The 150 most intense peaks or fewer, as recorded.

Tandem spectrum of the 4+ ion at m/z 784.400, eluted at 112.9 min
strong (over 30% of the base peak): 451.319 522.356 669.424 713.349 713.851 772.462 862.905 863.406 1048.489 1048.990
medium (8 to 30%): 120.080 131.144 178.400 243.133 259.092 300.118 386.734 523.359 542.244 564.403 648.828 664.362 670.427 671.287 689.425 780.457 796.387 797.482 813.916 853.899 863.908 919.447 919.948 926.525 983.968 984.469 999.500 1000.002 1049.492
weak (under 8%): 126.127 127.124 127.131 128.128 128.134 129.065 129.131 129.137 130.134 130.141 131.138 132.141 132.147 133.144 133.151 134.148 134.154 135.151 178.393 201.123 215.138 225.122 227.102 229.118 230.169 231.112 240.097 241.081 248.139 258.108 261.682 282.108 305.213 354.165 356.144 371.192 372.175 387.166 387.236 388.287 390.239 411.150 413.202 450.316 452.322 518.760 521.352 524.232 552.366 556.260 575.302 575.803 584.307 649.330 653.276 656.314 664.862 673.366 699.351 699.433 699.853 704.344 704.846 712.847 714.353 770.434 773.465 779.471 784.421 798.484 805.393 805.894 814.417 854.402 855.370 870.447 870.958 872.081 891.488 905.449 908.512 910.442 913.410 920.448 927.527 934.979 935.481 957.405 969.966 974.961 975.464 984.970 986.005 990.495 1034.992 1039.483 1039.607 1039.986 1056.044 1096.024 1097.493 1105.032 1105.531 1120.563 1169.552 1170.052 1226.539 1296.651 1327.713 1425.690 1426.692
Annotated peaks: 451.32: y_1 +K(tmtpro); 522.36: y_2 +A; 261.68: y_2^2; 669.42: y_3 +F; 797.48: y_4 +Q; 926.53: y_5 +E; 1039.61: y_6 +L; 689.43: b_3 +(tmtpro)-RID; 870.45: b_4 +T(ph); 584.31: b_7^2 +PSL; 1296.65: b_8 +E; 648.83: b_8^2; 1425.69: b_9 +E; 713.35: b_9^2; 805.39: b_11^2 +PS; 862.91: b_12^2 +D; 919.45: b_13^2 +L; 983.97: b_14^2 +E; 1048.49: b_15^2 +E; 1105.03: b_16^2 +L; 1169.55: b_17^2 +E; 779.47: y_4-18; 780.46: y_4-17; 908.51: y_5-18; 772.46: b_4-98; 386.73: b_4-98^2; 518.76: b_6-18^2; 575.30: b_7-18^2; 1327.71: b_9-98; 664.36: b_9-98^2; 704.34: b_9-18^2; 796.39: b_11-18^2; 813.92: b_12-98^2; 853.90: b_12-18^2; 910.44: b_13-18^2; 934.98: b_14-98^2; 974.96: b_14-18^2; 999.50: b_15-98^2; 1039.48: b_15-18^2; 1056.04: b_16-98^2; 1096.02: b_16-18^2; 1120.56: b_17-98^2; 201.12: int SL; 215.14: int LE-28; 225.12: int LE-18; 227.10: int EP; 229.12: int ID; 240.10: int EQ-18; 241.08: int EE-18; 243.13: int LE; 258.11: int EQ; 259.09: int EE; 282.11: int PSD-18; 300.12: int PSD; 354.17: int LEE-18; 356.14: int EEP; 371.19: int LEQ; 372.18: int LEE; 413.20: int PSDL; 542.24: int PSDLE; 556.26: int PSLEE; 671.29: int PSDLEE; 120.08: Imm-F; 305.21: intact tag; 126.13: reporter; 127.12: reporter; 127.13: reporter; 128.13: reporter; 128.13: reporter; 129.13: reporter; 129.14: reporter; 130.13: reporter; 130.14: reporter; 131.14: reporter; 131.14: reporter; 132.14: reporter; 132.15: reporter; 133.14: reporter; 133.15: reporter; 134.15: reporter; 134.15: reporter; 135.15: reporter; 387.24: b_4-98^2 iso1; 452.32: y_1 iso1; 523.36: y_2 iso1; 575.80: b_7-18^2 iso1; 649.33: b_8^2 iso1; 664.86: b_9-98^2 iso1; 670.43: y_3 iso1; 704.85: b_9-18^2 iso1; 713.85: b_9^2 iso1; 714.35: b_9^2 iso2; 773.47: b_4-98 iso1; 798.48: y_4 iso1; 805.89: b_11^2 iso1; 814.42: b_12-98^2 iso1; 854.40: b_12-18^2 iso1; 863.41: b_12^2 iso1; 863.91: b_12^2 iso2; 919.95: b_13^2 iso1; 920.45: b_13^2 iso2; 927.53: y_5 iso1; 935.48: b_14-98^2 iso1; 975.46: b_14-18^2 iso1; 984.47: b_14^2 iso1; 984.97: b_14^2 iso2; 1000.00: b_15-98^2 iso1; 1039.99: b_15-18^2 iso1; 1048.99: b_15^2 iso1; 1049.49: b_15^2 iso2; 1105.53: b_16^2 iso1; 1170.05: b_17^2 iso1; 1426.69: b_9 iso1
Assignment: (tmtpro)-RIDT(ph)PSLEEPSDLEELEQFAK(tmtpro) 98%
Formula: C122[13C]14H219N28[15N]4O49P; Calculated monoisotopic mass: 3133.5717 Da; Share of listed intensity explained: 90%; Bonds covered: 15 of 20; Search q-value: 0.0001; Protein match: POU domain, class 2, transcription factor 1 (POU2F1, P14859); Protein's organism: Homo sapiens; Measured neutral mass: 3133.571 Da

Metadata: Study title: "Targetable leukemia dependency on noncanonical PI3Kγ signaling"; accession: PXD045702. The origin of the sample is Homo sapiens. Sample conditions: extract: phosphopeptide enrichment (Fe-NTA). Enzymatic digestion was performed using trypsin. Peptides were fragmented with HCD and the spectra were recorded on Orbitrap Fusion Lumos.